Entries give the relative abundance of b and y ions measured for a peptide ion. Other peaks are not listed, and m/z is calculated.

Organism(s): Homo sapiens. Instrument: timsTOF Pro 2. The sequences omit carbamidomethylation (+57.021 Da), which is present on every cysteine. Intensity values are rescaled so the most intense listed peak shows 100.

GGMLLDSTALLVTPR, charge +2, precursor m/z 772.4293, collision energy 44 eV
• 246.091|33% = b3
• 272.172|30% = y2
• 359.175|43% = b4
• 373.219|54% = y3
• 472.259|44% = b5
• 472.288|51% = y4
• 585.372|48% = y5
• 587.286|80% = b6
• 674.318|29% = b7
• 698.456|30% = y6
• 769.493|29% = y7
• 775.365|21% = b8
• 870.541|43% = y8
• 957.573|43% = y9
• 959.487|7% = b10
• 1072.571|100% = b11
• 1072.600|81% = y10
• 1185.684|30% = y11
• 1298.768|44% = y12

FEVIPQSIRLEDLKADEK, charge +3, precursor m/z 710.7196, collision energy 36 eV
• 276.155|25% = y2
• 277.118|29% = b2
• 376.187|30% = b3
• 462.219|17% = y4
• 489.271|30% = b4
• 608.830|33% = y10++
• 703.398|45% = y6
• 708.888|40% = y12++
• 772.918|8% = y13++
• 801.414|29% = b7
• 821.444|100% = y14++
• 877.986|71% = y15++
• 927.520|37% = y16++
• 928.002|38% = b16++

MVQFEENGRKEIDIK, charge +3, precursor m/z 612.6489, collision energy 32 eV
• 231.116|26% = b2
• 260.197|25% = y2
• 359.175|34% = b3
• 375.224|37% = y3
• 479.788|40% = y8++
• 488.308|21% = y4
• 546.251|35% = b9++
• 601.330|24% = y10++
• 665.852|73% = y11++
• 674.819|39% = b11++
• 731.361|40% = b12++
• 739.386|56% = y12++
• 745.445|19% = y6
• 788.875|33% = b13++
• 803.415|100% = y13++
• 852.949|36% = y14++
• 935.393|21% = b8
• 958.568|16% = y8
• 1072.611|20% = y9
• 1201.654|19% = y10
• 1219.589|16% = b10
• 1348.631|10% = b11

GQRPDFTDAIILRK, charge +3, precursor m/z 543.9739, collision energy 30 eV
• 265.195|19% = y4++
• 303.214|40% = y2
• 321.737|64% = y5++
• 342.188|47% = b3
• 357.255|4% = y6++
• 401.696|36% = b7++
• 416.298|52% = y3
• 459.209|55% = b8++
• 465.293|62% = y8++
• 494.728|33% = b9++
• 529.382|100% = y4
• 538.827|41% = y9++
• 551.270|35% = b10++
• 554.268|22% = b5
• 596.340|55% = y10++
• 642.466|54% = y5
• 644.867|19% = y11++
• 701.337|35% = b6
• 713.503|51% = y6
• 802.384|21% = b7
• 828.530|29% = y7
• 917.411|40% = b8
• 929.578|25% = y8
• 988.448|11% = b9
• 1101.532|25% = b10
• 1214.616|41% = b11

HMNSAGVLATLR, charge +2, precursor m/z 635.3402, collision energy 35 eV
• 269.107|56% = b2
• 383.150|49% = b3
• 389.251|57% = y3
• 460.288|59% = y4
• 470.182|51% = b4
• 541.219|43% = b5
• 573.372|43% = y5
• 598.240|21% = b6
• 672.440|45% = y6
• 697.309|87% = b7
• 729.462|35% = y7
• 800.499|72% = y8
• 810.393|34% = b8
• 887.531|60% = y9
• 982.477|28% = b10
• 1001.574|100% = y10
• 1095.562|19% = b11
• 1132.614|63% = y11

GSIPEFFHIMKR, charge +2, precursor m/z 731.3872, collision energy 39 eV
• 258.145|100% = b3
• 434.254|20% = y3
• 547.338|46% = y4
• 631.309|28% = b6
• 684.397|52% = y5
• 831.466|53% = y6
• 915.436|41% = b8
• 978.534|59% = y7
• 1107.577|59% = y8
• 1204.630|74% = y9

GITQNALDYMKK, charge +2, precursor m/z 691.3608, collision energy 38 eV
• 272.160|29% = b3
• 275.208|49% = y2
• 400.219|60% = b4
• 406.248|28% = y3
• 569.312|66% = y4
• 585.299|42% = b6
• 684.339|50% = y5
• 797.423|49% = y6
• 813.410|26% = b8
• 868.460|43% = y7
• 982.503|100% = y8
• 1110.561|32% = y9
• 1211.609|29% = y10

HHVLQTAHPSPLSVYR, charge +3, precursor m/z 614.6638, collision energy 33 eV
• 275.125|7% = b2
• 374.194|67% = b3
• 394.214|100% = b7++
• 459.756|84% = y8++
• 462.744|98% = b8++
• 524.283|41% = y4
• 554.786|68% = b10++
• 614.328|44% = y11++
• 615.336|77% = b5
• 637.367|32% = y5
• 678.357|81% = y12++
• 703.370|60% = b13++
• 734.420|43% = y6
• 734.899|80% = y13++
• 784.433|78% = y14++
• 787.421|57% = b7
• 821.452|77% = y7
• 852.963|38% = y15++
• 918.504|31% = y8
• 924.480|47% = b8
• 1055.563|28% = y9

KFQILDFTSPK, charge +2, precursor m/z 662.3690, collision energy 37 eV
• 244.166|92% = y2
• 276.171|37% = b2
• 331.198|85% = y3
• 404.229|61% = b3
• 432.245|66% = y4
• 517.313|34% = b4
• 579.314|63% = y5
• 630.397|27% = b5
• 694.341|30% = y6
• 745.424|39% = b6
• 807.425|39% = y7
• 892.493|37% = b7
• 920.509|59% = y8
• 993.540|27% = b8
• 1048.567|100% = y9
• 1080.572|28% = b9
• 1195.636|25% = y10

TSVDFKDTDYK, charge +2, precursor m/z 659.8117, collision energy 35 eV
• 288.155|100% = b3
• 310.176|43% = y2
• 403.182|42% = b4
• 526.251|23% = y4
• 550.251|58% = b5
• 641.278|39% = y5
• 678.346|40% = b6
• 769.373|34% = y6
• 793.373|37% = b7
• 916.441|30% = y7
• 1009.447|22% = b9
• 1031.468|38% = y8
• 1130.536|37% = y9
• 1172.511|16% = b10

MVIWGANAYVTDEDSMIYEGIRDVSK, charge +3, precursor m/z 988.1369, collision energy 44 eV
• 344.200|52% = b3
• 530.280|61% = b4
• 533.780|84% = y9++
• 587.301|59% = b5
• 658.338|81% = b6
• 772.381|46% = b7
• 843.418|68% = b8
• 878.907|77% = y15++
• 903.489|54% = y8
• 929.430|32% = y16++
• 978.965|100% = y17++
• 1006.482|72% = b9
• 1060.496|60% = y18++
• 1096.015|79% = y19++
• 1105.550|54% = b10
• 1153.036|86% = y20++
• 1188.555|52% = y21++
• 1217.066|99% = y22++
• 1310.105|55% = y23++
• 1366.647|79% = y24++
• 1397.709|49% = y12
• 1416.181|54% = y25++